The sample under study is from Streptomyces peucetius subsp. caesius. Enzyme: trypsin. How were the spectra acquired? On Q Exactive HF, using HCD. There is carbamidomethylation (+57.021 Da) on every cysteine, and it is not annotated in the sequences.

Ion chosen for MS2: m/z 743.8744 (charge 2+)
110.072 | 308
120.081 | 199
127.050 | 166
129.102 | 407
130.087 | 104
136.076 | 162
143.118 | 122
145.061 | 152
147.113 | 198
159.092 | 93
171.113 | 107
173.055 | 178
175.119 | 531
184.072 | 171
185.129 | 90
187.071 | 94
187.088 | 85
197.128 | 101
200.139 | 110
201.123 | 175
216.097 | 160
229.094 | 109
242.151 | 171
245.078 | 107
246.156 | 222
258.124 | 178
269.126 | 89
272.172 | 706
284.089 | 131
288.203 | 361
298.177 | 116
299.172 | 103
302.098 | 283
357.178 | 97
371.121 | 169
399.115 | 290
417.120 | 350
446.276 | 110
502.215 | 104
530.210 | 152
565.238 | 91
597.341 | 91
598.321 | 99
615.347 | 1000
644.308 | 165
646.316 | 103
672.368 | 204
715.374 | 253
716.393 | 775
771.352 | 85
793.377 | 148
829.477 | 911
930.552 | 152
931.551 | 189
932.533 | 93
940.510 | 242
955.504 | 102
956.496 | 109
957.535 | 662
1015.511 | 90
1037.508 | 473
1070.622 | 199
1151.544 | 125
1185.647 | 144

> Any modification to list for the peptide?
Yes, the peptide bears deamidation on N1.

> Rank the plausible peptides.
{"N[Deamidated]GEDLQLTPTELR": 0.99}

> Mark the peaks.
y1 = 175.12 | y2 = 288.20 | y5 = 615.35 | y6 = 716.39 | y7 = 829.48 | y8 = 957.54 | y9 = 1070.62 | y10 = 1185.65 | b2 = 173.06 | b3 = 302.10 | b4 = 417.12 | b5 = 530.21 | b7 = 771.35 | y5-H2O = 597.34 | y5-NH3 = 598.32 | y8-NH3 = 940.51 | b3-H2O = 284.09 | b4-H2O = 399.12 | a2 = 145.06 | a5 = 502.22 | int GE = 187.07 | int LQ = 242.15 | int ED = 245.08 | int DLQ = 357.18